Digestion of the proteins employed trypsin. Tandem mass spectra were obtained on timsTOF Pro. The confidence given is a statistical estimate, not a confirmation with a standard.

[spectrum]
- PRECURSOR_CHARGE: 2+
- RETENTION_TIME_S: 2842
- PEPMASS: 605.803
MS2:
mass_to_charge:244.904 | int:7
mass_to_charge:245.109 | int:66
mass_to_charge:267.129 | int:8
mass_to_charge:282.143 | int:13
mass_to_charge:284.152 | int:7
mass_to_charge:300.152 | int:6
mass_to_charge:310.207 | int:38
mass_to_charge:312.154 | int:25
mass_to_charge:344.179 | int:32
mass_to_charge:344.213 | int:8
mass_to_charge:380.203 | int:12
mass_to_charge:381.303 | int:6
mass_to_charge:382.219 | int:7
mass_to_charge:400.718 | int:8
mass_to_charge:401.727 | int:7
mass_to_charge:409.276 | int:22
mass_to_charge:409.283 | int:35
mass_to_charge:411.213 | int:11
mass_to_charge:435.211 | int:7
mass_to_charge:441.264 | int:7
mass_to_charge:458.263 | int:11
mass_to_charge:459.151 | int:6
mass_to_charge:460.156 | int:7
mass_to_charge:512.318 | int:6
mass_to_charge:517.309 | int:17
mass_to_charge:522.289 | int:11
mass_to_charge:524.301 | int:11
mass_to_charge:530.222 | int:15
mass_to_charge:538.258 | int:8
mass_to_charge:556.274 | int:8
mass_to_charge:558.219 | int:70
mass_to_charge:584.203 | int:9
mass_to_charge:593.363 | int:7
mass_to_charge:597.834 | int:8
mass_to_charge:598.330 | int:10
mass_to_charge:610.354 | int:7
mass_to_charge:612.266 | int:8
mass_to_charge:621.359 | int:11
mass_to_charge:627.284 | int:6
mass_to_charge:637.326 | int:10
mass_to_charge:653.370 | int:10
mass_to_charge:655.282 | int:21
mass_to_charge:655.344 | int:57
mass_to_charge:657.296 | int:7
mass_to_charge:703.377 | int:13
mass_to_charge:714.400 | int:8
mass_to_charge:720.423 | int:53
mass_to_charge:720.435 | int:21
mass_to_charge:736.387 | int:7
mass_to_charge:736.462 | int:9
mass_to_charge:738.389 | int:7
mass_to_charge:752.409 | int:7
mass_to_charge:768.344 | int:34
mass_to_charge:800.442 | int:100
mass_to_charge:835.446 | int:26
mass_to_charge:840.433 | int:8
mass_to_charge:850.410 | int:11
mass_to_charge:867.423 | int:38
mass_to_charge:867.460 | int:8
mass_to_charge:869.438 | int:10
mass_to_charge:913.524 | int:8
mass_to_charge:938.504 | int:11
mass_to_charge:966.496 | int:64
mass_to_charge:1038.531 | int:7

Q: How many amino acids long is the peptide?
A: 11 residues long.

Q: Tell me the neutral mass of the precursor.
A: 1209.591 Da, i.e. (m/z − 1.00728) × 2.

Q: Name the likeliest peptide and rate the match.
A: MDPDVPLVVPE, near certain, 99%

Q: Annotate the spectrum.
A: 245.109 y2; 312.154 internal-PDV; 344.179 y3; 409.276 internal-VPLV; 459.151 b4; 522.289 internal-PDVPL; 530.222 a5; 558.219 b5; 621.359 internal-PDVPLV; 653.370 y6; 655.282 b6; 768.344 b7; 867.423 b8; 867.460 y8; 966.496 b9